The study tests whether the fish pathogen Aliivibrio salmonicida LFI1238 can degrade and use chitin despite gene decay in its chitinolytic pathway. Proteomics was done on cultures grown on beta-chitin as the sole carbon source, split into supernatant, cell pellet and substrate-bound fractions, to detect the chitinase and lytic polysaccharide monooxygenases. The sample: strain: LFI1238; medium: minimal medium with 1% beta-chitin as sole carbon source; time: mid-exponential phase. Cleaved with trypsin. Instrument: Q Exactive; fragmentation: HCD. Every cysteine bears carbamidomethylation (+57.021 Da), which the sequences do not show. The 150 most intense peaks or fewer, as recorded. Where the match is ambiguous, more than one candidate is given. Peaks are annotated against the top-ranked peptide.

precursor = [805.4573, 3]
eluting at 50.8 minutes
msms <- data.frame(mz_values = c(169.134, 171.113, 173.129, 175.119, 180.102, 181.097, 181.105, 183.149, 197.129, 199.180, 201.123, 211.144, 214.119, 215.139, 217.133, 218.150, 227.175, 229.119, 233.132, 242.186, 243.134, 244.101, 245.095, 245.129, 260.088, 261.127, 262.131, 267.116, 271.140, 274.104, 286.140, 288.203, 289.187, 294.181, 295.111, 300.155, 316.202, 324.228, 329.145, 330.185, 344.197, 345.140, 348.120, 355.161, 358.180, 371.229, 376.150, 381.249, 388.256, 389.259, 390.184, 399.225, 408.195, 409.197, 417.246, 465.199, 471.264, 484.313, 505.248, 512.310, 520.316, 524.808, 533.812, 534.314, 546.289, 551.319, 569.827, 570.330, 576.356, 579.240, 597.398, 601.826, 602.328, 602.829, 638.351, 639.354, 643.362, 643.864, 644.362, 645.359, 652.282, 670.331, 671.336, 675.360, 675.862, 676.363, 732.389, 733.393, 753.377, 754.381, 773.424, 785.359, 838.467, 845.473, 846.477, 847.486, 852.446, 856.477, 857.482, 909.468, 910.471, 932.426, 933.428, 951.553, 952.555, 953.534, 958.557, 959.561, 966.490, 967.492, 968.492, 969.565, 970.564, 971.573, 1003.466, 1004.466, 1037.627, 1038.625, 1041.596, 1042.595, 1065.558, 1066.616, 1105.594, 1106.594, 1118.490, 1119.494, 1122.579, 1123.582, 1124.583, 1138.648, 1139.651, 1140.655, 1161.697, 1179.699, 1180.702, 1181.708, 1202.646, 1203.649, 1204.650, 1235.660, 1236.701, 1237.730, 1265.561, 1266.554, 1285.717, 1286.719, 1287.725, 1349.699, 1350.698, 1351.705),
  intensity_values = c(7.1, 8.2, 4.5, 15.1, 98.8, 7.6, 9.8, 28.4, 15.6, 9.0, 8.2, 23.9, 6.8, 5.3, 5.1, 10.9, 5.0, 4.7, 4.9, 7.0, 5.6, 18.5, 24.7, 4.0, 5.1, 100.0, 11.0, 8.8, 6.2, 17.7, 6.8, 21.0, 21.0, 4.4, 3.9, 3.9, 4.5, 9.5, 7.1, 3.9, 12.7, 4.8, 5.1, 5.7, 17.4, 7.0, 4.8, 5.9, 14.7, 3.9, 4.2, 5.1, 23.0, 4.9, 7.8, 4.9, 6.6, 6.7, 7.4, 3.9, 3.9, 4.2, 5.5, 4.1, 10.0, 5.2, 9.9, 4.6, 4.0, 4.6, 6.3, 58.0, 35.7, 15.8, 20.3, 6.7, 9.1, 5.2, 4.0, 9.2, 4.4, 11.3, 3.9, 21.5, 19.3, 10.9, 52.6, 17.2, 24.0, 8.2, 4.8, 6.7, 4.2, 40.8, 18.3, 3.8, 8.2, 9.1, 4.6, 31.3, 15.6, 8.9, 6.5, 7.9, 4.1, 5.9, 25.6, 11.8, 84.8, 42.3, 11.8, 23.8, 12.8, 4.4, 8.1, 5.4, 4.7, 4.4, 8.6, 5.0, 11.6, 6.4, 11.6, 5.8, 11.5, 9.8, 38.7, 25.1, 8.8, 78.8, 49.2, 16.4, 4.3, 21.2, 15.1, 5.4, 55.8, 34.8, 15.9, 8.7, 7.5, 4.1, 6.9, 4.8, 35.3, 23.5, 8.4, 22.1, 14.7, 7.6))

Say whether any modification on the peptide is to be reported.
No, there is none to report.

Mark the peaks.
966.490,y10
967.492,y10 iso1
1122.579,y12
909.468,y9
1123.582,y12 iso1
753.377,y7
969.565,b9
1179.699,b11
289.187,y3
638.351,y6
910.471,y9 iso1
1180.702,b11 iso1
388.256,y4
970.564,b9 iso1
968.492,y10 iso2
1065.558,y11
218.150,y2
324.228,int(LPI)
856.477,b8
1124.583,y12 iso2
1235.660,y13
852.446,y8
201.123,y2-17
754.381,y7 iso1
951.553,b9-18
329.145,int(GGVD)
242.186,b2
371.229,b3
214.119,int(GVG)
286.140,int(LGD)
484.313,b4
639.354,y6 iso1
1066.616,b10
597.398,b5
271.140,int(GVGG)
381.249,int(PIIG)
533.812,b10^2
1181.708,b11 iso2
551.319,y5
260.088,int(GDS)
399.225,int(LLGD)
465.199,int(VDSY)
857.482,b8 iso1
971.573,b9 iso2
1038.625,a10
1161.697,b11-18
838.467,b8-18
524.808,b10-18^2
952.555,b9-18 iso1
534.314,b10^2 iso1
389.259,y4 iso1

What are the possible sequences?
LKELLGDSLPIIGVGGVDSYVAAK
Confidence in the match: 99%
Looks chimeric with: IM[+15.9949]FPM[+15.9949]IISVEEIR (2+), giving y1 175.119, b2 261.127, y2 288.203, b3 408.195, y3 417.246, b4 505.248, y4 546.289, y5 645.359, b5 652.282, y6 732.389, y7 845.473, y8 958.557, y9 1105.594, y10 1202.646